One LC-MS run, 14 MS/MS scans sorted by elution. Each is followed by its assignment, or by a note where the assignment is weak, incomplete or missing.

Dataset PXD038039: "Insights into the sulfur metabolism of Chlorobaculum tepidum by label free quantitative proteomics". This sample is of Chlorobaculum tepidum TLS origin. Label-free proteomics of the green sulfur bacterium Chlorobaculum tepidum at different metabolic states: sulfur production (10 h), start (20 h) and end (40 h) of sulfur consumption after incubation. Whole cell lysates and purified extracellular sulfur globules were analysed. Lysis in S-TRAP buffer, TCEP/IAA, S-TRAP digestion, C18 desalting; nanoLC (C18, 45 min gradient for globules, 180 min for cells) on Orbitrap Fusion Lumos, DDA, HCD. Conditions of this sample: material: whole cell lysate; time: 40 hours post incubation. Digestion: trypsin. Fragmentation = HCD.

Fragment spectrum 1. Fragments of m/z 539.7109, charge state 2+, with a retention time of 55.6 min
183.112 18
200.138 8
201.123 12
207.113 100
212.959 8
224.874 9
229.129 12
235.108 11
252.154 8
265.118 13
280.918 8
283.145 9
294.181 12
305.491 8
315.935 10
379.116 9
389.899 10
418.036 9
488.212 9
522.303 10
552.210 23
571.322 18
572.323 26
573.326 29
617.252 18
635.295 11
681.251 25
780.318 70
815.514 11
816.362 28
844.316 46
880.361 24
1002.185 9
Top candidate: SFYEDM[Oxidation]DR, probability 90%
Share of listed intensity explained: 48%
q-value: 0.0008
Protein: Cysteine--tRNA ligase (cysS, Q8KAK2)
Position in protein: 111-118
Organism: Chlorobaculum tepidum
Observed mass: 1077.407 Da
Peak identities: y4 552.210 | y5 681.251 | y6 844.316 | b2 235.108 | y4-CH4SO 488.212 | y5-CH4SO 617.252 | y6-CH4SO 780.318 | a2 207.113

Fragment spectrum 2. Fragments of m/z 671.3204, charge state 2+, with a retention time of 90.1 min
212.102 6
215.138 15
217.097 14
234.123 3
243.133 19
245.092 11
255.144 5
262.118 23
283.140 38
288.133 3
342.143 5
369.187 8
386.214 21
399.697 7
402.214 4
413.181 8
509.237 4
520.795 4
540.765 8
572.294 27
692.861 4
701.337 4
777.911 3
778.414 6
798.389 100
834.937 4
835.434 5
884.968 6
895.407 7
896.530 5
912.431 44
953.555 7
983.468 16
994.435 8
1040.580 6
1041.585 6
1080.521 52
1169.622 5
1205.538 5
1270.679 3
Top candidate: FNPANPEWPNR, probability 99%
Share of listed intensity explained: 74%
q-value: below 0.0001
Protein: Transketolase (tkt, Q8KBB9)
Position in protein: 68-78
Organism: Chlorobaculum tepidum
Observed mass: 1340.626 Da
Peak identities: y3 386.214 | y4 572.294 | y5 701.337 | y6 798.389 | y6^2 399.697 | y7 912.431 | y8 983.468 | y9 1080.521 | y9^2 540.765 | b2 262.118 | y3-NH3 369.187 | y7-NH3 895.407 | b2-NH3 245.092 | b3-NH3 342.143 | b4-NH3 413.181 | a2 234.123 | internal NP 212.102 | internal NPA 283.140 | internal PANPE 509.237
Another precursor seems to contribute: IEVNGLNTESGPKGPVGVSR, charge 3, m/z 670.69; its peaks: b2 243.133 | y9 896.530 | y10 953.555 | y11 1040.580 | y12 1169.622 | y13 1270.679

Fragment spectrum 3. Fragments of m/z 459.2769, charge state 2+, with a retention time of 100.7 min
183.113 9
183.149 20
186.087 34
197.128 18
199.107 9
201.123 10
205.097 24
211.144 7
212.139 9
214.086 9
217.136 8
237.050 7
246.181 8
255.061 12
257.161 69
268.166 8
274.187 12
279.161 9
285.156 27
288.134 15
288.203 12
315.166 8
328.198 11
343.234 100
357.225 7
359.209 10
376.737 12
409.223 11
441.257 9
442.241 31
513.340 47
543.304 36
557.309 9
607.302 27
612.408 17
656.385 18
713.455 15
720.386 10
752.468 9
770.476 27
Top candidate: FGTVGLPVK, probability 99%
Share of listed intensity explained: 40%
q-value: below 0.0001
Protein: Long-chain-fatty-acid--CoA ligase, putative (CT1156, Q8KD98)
Position in protein: 437-445
Organism: Chlorobaculum tepidum
Observed mass: 916.539 Da
Peak identities: y2 246.181 | y3 343.234 | y5 513.340 | y6 612.408 | y7 713.455 | y8 770.476 | b2 205.097 | y8-H2O 752.468 | y8-H2O^2 376.737 | b3-H2O 288.134 | b6-H2O 557.309 | internal GLP 268.166 | internal GTVG 315.166

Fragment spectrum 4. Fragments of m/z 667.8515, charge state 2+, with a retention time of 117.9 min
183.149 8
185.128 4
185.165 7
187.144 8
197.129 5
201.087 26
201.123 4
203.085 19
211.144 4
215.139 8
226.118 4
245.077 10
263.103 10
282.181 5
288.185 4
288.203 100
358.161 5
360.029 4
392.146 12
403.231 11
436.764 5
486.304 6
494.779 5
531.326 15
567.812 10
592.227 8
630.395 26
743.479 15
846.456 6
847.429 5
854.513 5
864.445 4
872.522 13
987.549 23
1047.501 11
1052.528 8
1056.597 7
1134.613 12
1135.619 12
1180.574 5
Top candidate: AEFDEIVKDIR, probability 99%
Share of listed intensity explained: 72%
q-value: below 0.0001
Protein: HTH HARE-type domain-containing protein (CT1399, Q8KCL6)
Position in protein: 299-309
Organism: Chlorobaculum tepidum
Observed mass: 1333.688 Da
Peak identities: y2 288.203 | y3 403.231 | y4 531.326 | y5 630.395 | y6 743.479 | y7 872.522 | y7^2 436.764 | y8 987.549 | y9 1134.613 | y9^2 567.812 | b2 201.087 | b5 592.227 | b9 1047.501 | y7-H2O 854.513 | internal DE 245.077 | internal FD 263.103 | internal DEI 358.161 | internal EFD 392.146 | y9+i 1135.619

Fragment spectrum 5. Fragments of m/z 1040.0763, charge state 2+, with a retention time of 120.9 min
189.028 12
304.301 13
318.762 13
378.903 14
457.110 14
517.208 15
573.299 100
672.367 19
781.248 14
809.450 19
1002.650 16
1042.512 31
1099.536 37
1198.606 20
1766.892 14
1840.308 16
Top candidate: IKIVNELAVGPASDVPNGTGK, probability 90%
Share of listed intensity explained: 56%
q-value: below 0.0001
Protein: Cytochrome b6-f complex iron-sulfur subunit (petC, Q9F722)
Position in protein: 79-99
Organism: Chlorobaculum tepidum
Observed mass: 2078.138 Da
Peak identities: y6 573.299 | y7 672.367 | y11 1042.512 | y12 1099.536 | y13 1198.606

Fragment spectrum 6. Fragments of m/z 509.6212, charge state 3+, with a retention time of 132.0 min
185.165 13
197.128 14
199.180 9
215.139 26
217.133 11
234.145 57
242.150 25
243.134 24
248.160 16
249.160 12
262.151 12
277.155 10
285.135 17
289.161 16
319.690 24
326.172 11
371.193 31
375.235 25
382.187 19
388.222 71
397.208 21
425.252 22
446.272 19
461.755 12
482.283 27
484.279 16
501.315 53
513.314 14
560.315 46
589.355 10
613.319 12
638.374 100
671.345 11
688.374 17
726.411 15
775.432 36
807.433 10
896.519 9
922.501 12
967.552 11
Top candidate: LQEIIELQNAISR, probability 99%
Share of listed intensity explained: 25%
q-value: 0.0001
Protein: tRNA-2-methylthio-N(6)-dimethylallyladenosine synthase (miaB, Q8KB05)
Position in protein: 366-378
Organism: Chlorobaculum tepidum
Observed mass: 1525.842 Da
Peak identities: y2 262.151 | y3 375.235 | y4 446.272 | y5 560.315 | y6 688.374 | b2 242.150 | b3 371.193 | b4 484.279 | b6 726.411 | b8 967.552 | y6-NH3 671.345

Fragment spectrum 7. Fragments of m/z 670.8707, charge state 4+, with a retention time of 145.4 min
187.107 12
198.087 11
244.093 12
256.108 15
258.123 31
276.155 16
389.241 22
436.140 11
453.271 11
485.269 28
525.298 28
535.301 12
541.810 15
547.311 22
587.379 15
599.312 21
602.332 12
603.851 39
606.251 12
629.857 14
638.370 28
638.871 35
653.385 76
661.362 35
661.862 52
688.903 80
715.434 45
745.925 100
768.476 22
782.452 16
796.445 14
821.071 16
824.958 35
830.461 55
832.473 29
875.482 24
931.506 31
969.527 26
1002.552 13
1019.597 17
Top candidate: RALEEPLRQIVANTGTTDGAVVLEK, probability 99%
Share of listed intensity explained: 55%
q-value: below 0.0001
Protein: Chaperonin GroEL (groEL, Q8KF02)
Position in protein: 445-469
Organism: Chlorobaculum tepidum
Observed mass: 2679.454 Da
Peak identities: y2 276.155 | y3 389.241 | y5 587.379 | y7 715.434 | y8 830.461 | y9 931.506 | b5 599.312 | b9^2 547.311 | b10^2 603.851 | b11^2 653.385 | b12^2 688.903 | b13^2 745.925 | b14^2 796.445 | b15^2 824.958 | b16^2 875.482 | internal DGA 244.093

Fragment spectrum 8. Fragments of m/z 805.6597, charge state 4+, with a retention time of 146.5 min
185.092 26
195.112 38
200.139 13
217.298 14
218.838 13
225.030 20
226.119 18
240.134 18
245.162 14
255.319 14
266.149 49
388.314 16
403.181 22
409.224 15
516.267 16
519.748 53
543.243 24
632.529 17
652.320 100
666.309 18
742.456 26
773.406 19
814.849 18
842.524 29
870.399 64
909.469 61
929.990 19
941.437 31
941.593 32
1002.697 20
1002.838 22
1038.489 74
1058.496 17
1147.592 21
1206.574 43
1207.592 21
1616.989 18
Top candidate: TTAELKEFLNKPAATSDVPPAPAGFDFDAAK, probability 90%
Share of listed intensity explained: 67%
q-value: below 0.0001
Protein: Cytochrome c (pscC, O07091)
Position in protein: 115-145
Organism: Chlorobaculum tepidum
Observed mass: 3218.610 Da
Peak identities: y6 666.309 | y8 870.399 | y9 941.437 | y10 1038.489 | y10^2 519.748 | y12 1206.574 | y13^2 652.320 | b4 403.181 | b5 516.267 | b7 773.406 | b10 1147.592 | b17^2 909.469 | y2-H2O 200.139 | b2-H2O 185.092 | internal PP 195.112 | internal PAG 226.119 | internal PAA 240.134 | internal PPA 266.149 | internal PAATSD 543.243

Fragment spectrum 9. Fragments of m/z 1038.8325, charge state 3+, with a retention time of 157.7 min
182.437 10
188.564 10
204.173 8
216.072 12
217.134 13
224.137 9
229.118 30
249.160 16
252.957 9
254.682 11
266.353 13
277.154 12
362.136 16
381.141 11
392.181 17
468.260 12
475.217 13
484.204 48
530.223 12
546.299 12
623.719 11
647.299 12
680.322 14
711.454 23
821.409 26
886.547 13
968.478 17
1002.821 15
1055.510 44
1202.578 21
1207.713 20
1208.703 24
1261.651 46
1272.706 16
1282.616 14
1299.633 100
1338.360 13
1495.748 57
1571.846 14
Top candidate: SVDYTIVTEQPGDVDPVPFSFSSTSVANR, probability 90%
Share of listed intensity explained: 42%
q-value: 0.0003
Protein: tRNA uridine 5-carboxymethylaminomethyl modification enzyme MnmG (mnmG, Q8KA85)
Position in protein: 205-233
Organism: Chlorobaculum tepidum
Observed mass: 3113.476 Da
Peak identities: y5 546.299 | y8 821.409 | y9 968.478 | y10 1055.510 | y11 1202.578 | y12 1299.633 | y14 1495.748 | y12-NH3 1282.616 | internal PGDVD 484.204

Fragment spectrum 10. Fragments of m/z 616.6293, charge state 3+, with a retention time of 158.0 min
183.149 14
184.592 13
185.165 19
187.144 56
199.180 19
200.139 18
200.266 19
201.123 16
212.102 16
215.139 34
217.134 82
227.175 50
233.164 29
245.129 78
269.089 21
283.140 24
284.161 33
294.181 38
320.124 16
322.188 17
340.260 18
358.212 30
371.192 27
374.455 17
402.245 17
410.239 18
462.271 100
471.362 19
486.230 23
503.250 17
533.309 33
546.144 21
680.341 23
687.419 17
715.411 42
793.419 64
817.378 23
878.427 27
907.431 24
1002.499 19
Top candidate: LTPFISSM[Oxidation]GSMM[Oxidation]APAFK, probability 45%; or LTPFISSMGSM[Oxidation]M[Oxidation]APAFK, probability 45%
The doubt is over which residue is modified.
Protein: Heat shock protein, Hsp20 family (CT1970, Q8KB28)
Position in protein: 22-38
Organism: Chlorobaculum tepidum
Observed mass: 1846.866 Da
Peak identities (best match): y2 294.181 | y4 462.271 | y5 533.309 | y6 680.341 | y15^2 817.378 | b2 215.139 | a2 187.144 | internal PFI 358.212

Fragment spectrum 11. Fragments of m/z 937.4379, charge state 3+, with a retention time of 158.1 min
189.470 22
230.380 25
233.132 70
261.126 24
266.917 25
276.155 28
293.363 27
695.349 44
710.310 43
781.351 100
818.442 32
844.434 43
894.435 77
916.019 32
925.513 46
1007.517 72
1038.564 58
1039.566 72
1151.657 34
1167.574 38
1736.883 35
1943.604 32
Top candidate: FGDVGQGQLFYSM[Oxidation]EEVIIAYNEER, probability 60%
Observed mass: 2809.292 Da
Peak identities: y5 710.310 | y6 781.351 | y7 894.435 | y8 1007.517

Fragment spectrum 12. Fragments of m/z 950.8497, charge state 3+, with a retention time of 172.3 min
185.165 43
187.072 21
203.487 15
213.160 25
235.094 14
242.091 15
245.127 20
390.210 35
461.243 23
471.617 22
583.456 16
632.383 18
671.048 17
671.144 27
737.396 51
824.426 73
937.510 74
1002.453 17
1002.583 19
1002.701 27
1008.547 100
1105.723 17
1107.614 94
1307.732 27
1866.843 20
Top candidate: LVAYALKNEALNDGASIVALSYIASQR, probability 90%
Share of listed intensity explained: 66%
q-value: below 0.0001
Protein: Enoyl-[acyl-carrier-protein] reductase [NADH] (fabI, Q8KFH6)
Position in protein: 133-159
Organism: Chlorobaculum tepidum
Observed mass: 2849.527 Da
Peak identities: y3 390.210 | y4 461.243 | y6 737.396 | y7 824.426 | y8 937.510 | y9 1008.547 | y10 1107.614 | y12 1307.732 | b2 213.160 | a2 185.165

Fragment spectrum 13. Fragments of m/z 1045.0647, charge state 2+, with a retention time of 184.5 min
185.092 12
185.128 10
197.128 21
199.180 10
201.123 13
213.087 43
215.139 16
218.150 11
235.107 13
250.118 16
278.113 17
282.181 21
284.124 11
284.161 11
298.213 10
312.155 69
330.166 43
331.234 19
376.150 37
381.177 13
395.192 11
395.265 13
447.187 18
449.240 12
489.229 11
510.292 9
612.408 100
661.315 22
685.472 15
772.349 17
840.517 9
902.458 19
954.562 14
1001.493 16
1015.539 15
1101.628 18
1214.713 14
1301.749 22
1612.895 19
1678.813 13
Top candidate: LTDFPDVSLFNLDPALLAK, probability 99%
Share of listed intensity explained: 63%
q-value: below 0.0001
Protein: DUF4438 domain-containing protein (CT1979, Q8KB19)
Position in protein: 157-175
Organism: Chlorobaculum tepidum
Observed mass: 2088.115 Da
Peak identities: y2 218.150 | y3 331.234 | y6 612.408 | y8 840.517 | y9 954.562 | y10 1101.628 | y11 1214.713 | y12 1301.749 | y15 1612.895 | b2 215.139 | b3 330.166 | y2-NH3 201.123 | b2-H2O 197.128 | b3-H2O 312.155 | internal PD-CO 185.092 | internal AL 185.128 | internal PD 213.087 | internal PAL 282.181 | internal DPA 284.124 | internal ALL 298.213 | internal PALL 395.265

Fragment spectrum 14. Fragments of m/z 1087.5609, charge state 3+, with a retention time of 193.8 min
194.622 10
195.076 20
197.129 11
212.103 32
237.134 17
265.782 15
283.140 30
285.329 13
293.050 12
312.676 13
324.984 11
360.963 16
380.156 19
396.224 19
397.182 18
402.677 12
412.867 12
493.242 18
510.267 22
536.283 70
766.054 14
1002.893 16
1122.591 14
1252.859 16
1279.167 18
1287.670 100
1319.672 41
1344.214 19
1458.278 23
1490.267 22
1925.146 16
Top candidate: NPANLLPVIMEVASGVRPM[Oxidation]LSVFGTDYPTR, probability 35%; or NPANLLPVIM[Oxidation]EVASGVRPMLSVFGTDYPTR, probability 25%
The doubt is over which residue is modified.
Observed mass: 3259.661 Da
Peak identities (best match): y4 536.283 | y24^2 1319.672 | b2 212.103 | b3 283.140 | b4 397.182 | b5 510.267 | y24-CH4SO^2 1287.670 | b2-NH3 195.076 | b4-NH3 380.156 | b5-NH3 493.242 | internal PANL 396.224